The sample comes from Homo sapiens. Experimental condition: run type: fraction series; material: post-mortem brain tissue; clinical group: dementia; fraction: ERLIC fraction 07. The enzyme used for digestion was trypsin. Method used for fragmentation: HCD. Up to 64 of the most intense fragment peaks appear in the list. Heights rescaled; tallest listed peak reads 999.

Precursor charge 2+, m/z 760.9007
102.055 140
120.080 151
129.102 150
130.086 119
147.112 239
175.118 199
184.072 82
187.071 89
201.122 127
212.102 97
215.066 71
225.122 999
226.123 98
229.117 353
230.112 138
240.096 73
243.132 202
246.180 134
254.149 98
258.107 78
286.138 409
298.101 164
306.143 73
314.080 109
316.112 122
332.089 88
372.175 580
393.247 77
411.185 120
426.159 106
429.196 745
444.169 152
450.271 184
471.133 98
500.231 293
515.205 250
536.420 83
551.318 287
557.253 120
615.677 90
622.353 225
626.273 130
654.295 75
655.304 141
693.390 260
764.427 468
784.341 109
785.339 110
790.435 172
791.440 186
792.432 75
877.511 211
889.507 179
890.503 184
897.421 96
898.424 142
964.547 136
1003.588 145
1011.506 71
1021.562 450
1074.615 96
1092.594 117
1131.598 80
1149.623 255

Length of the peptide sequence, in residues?
A total of 16 residues.

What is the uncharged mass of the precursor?
The expression (m/z − 1.00728) × 2 evaluates to 1519.787 Da.

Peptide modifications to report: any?
Yes. Modification list: acetylation on the N-terminus.

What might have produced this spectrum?
(+42.01)-TVEGAGSIAAATGFVK [very strong]

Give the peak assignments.
mz,ion
102.055,imm(E)
120.080,imm(F)
129.102,y1-H2O
130.086,y1-NH3
147.112,y1
187.071,internal EG
201.122,internal SI
212.102,internal ATG-H2O
225.122,b2-H2O
226.123,b2-H2O iso1
229.117,internal VE
230.112,internal ATG
240.096,internal EGA-H2O
243.132,b2
246.180,y2
258.107,internal EGA
286.138,internal VEG
306.143,internal TGF
372.175,b3
393.247,y3
411.185,b4-H2O
429.196,b4
450.271,y4
500.231,b5
551.318,y5
557.253,b6
622.353,y6
626.273,b7-H2O
693.390,y7
764.427,y8
877.511,y9
964.547,y10
1021.562,y11
1092.594,y12
1149.623,y13

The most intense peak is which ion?
What appears at m/z 225.122 is b2-H2O, namely the first 2 residues (TV), charge 1+ after loss of water.

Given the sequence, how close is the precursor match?
Since the calculated m/z is 760.9014, the error works out to -0.9 ppm.